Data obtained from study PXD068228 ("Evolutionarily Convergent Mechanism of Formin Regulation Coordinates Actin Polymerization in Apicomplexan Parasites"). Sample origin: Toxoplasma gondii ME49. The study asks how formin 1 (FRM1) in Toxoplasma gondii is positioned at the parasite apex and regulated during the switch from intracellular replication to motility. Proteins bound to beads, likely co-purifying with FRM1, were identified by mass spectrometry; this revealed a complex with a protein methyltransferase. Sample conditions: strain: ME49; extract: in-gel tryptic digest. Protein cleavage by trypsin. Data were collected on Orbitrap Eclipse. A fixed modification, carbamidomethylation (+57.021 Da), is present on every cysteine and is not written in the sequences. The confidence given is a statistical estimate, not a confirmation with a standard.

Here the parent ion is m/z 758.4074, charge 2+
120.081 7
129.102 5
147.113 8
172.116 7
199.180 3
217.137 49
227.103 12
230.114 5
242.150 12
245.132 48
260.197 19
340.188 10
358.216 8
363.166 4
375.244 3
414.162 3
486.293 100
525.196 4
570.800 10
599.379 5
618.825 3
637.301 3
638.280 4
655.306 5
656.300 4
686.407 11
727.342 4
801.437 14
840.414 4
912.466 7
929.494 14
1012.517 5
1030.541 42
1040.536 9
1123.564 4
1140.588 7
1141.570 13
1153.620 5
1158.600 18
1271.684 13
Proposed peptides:
- MLIQTQDSIPEIK (0.99)
Monoisotopic mass: 1514.8014 Da | Precursor error: -0.8 ppm | Matched intensity: 77% | Bond coverage: 9 of 12 | Source protein: ADP/ATP translocase (TGME49_249900, A0A125YLS6) | Order not shown by the fragments: M1-L2, Q4-T5, P10-E11
Peaks accounted for: 486.293 y4 | 217.137 a2 | 245.132 b2 | 260.197 y2 | 1158.600 y10 | 801.437 y7 | 929.494 y8 | 1141.570 y10-17 | 1271.684 y11 | 227.103 int PE | 242.150 int IQ | 686.407 y6 | 570.800 y10-18^2 | 340.188 int IPE | 358.216 b3 | 147.113 y1 | 1140.588 y10-18 | 912.466 y8-17 | 230.114 int QT | 599.379 y5 | 129.102 y1-18 | 1012.517 b9-18